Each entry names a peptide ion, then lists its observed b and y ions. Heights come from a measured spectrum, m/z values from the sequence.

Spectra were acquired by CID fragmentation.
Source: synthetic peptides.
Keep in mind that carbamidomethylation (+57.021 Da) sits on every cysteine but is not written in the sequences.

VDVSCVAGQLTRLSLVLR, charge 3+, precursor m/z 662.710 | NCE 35
215.103	5	b2+
288.203	5	y2+
294.197	1	y5++
314.171	8	b3+
387.271	15	y3+
401.203	5	b4+
428.790	16	y7++
479.314	24	y8++
500.355	17	y4+
535.856	14	y9++
561.234	10	b5+
587.388	21	y5+
599.885	16	y10++
628.396	54	y11++
643.830	19	b12++
700.472	14	y6+
713.449	39	y13++
731.339	12	b7+
743.888	15	b14++
788.361	4	b8+
793.464	44	y14++
800.430	5	b15++
836.980	100	y15++
849.964	9	b16++
856.573	7	y7+
886.514	66	y16++
906.506	7	b17++
916.419	3	b9+
944.028	21	y17++
1029.503	6	b10+
1130.551	1	b11+

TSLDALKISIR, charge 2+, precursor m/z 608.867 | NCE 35
175.119	3	y1+
189.087	4	b2+
288.203	7	y2+
302.171	2	b3+
308.711	2	y5++
365.253	2	y6++
375.235	53	y3+
400.771	15	y7++
417.198	14	b4+
458.285	30	y8++
488.319	100	y4+
514.827	90	y9++
558.343	40	y10++
601.319	13	b6+
616.414	75	y5+
729.498	64	y6+
800.535	56	y7+
842.498	27	b8+
915.562	56	y8+
929.530	4	b9+
1028.646	19	y9+
1042.614	3	b10+
1115.678	1	y10+

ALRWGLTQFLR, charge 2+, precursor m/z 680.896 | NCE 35
288.203	5	y2+
341.230	23	b3+
389.235	2	y6++
399.735	1	b7++
435.271	6	y3+
463.764	3	b8++
510.785	4	y8++
527.309	5	b4+
537.298	8	b9++
563.330	9	y4+
584.330	7	b5+
588.835	15	y9++
593.840	7	b10++
645.378	10	y10++
664.378	31	y5+
697.414	11	b6+
777.462	13	y6+
798.462	10	b7+
834.483	56	y7+
926.521	27	b8+
1020.562	100	y8+
1073.589	28	b9+
1186.673	43	b10+

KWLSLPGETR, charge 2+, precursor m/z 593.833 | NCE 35
175.119	5	y1+
276.167	30	y2+
280.145	2	y5++
314.694	1	b5++
315.182	9	b2+
363.221	2	b6++
391.732	1	b7++
405.209	4	y3+
428.266	12	b3+
436.745	1	y8++
462.231	4	y4+
506.777	4	b9++
515.298	8	b4+
529.785	10	y9++
559.283	100	y5+
628.382	48	b5+
672.367	18	y6+
725.434	2	b6+
759.400	66	y7+
782.456	2	b7+
872.484	78	y8+
911.499	33	b8+
1012.546	3	b9+
1058.563	79	y9+

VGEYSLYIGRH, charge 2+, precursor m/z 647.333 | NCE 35
286.140	15	b3+
312.178	8	y2+
369.199	91	y3+
423.235	5	y7++
449.203	14	b4+
482.283	83	y4+
504.767	37	y8++
536.235	11	b5+
569.798	40	b10++
597.799	62	y10++
758.431	59	y6+
812.383	19	b7+
845.463	91	y7+
925.467	18	b8+
982.488	5	b9+
1008.526	29	y8+
1137.569	10	y9+
1138.589	100	b10+
1194.590	3	y10+

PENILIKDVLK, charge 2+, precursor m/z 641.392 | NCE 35
227.103	17	b2+
260.197	10	y2+
301.697	1	y5++
341.146	42	b3+
358.239	3	y6++
359.265	24	y3+
414.781	2	y7++
454.230	34	b4+
462.263	4	b8++
471.323	3	y8++
474.292	31	y4+
511.798	5	b9++
528.345	49	y9++
567.314	32	b5+
568.340	16	b10++
592.866	26	y10++
602.387	45	y5+
680.398	30	b6+
715.471	64	y6+
808.493	9	b7+
828.555	100	y7+
923.520	32	b8+
941.639	21	y8+
1022.588	19	b9+
1055.682	37	y9+
1135.672	35	b10+
1184.725	6	y10+

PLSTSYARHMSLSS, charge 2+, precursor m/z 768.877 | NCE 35
298.176	3	b3+
393.198	2	y4+
399.224	2	b4+
438.732	1	b8++
486.256	2	b5+
507.262	12	b9++
524.238	4	y5+
526.253	1	y9++
569.769	4	y10++
572.782	32	b10++
616.298	60	b11++
620.293	4	y11++
649.319	3	b6+
661.297	11	y6+
663.809	77	y12++
672.840	85	b12++
716.356	100	b13++
720.356	10	b7+
817.398	15	y7+
876.457	17	b8+
888.436	19	y8+
1013.516	21	b9+
1051.499	16	y9+
1138.531	17	y10+
1144.557	21	b10+
1231.589	2	b11+
1239.579	10	y11+
1326.611	18	y12+
1344.673	1	b12+